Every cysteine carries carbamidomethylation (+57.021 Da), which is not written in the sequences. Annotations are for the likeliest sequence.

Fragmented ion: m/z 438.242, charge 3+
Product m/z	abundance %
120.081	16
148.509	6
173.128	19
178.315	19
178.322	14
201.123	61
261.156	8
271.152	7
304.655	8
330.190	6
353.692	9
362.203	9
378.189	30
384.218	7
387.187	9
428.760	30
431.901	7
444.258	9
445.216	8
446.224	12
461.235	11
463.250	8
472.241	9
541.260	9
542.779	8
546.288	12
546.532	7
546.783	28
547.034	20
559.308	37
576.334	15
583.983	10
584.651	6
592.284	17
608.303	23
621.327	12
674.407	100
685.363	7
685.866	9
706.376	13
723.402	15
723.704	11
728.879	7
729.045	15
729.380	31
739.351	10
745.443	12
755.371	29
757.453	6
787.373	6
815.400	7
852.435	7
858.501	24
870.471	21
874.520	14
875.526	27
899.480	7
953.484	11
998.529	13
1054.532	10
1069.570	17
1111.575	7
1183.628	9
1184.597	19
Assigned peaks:
| m/z | ion |
|---|---|
| 261.16 | y(2) +NK |
| 546.29 | y(5) +DAV |
| 330.19 | y(6)^2+ +L |
| 1111.58 | z(10) |
| 541.26 | b(5) |
| 384.22 | b(7)^2+ +LL |
| 953.48 | b(9) +DA |
| 899.48 | c(8) |
| 1183.63 | c(11) +AVN |
Best hit: KGEPELLDAVNK - good
Explained intensity: 8% | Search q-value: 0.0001 | Neutral mass: 1311.704 Da | Order not shown by the fragments: K1-G2, E3-E5
Another precursor seems to contribute: KDTTIFFQADK [z=3] - b(4) 446.22, y(4) 461.24, b(5) 559.31, y(5) 608.30, b(6) 706.38, y(6) 755.37

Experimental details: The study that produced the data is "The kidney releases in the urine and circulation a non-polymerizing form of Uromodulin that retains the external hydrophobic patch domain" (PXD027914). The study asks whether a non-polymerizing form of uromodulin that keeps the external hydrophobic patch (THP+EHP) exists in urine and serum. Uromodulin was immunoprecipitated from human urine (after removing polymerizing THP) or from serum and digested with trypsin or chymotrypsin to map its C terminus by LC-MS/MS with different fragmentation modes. Conditions of this sample: organism: Homo sapiens; method: Orbitrap Fusion Lumos, trypsin digest, EThcD. Proteolysis: trypsin. Note that fragmentation was by EThcD.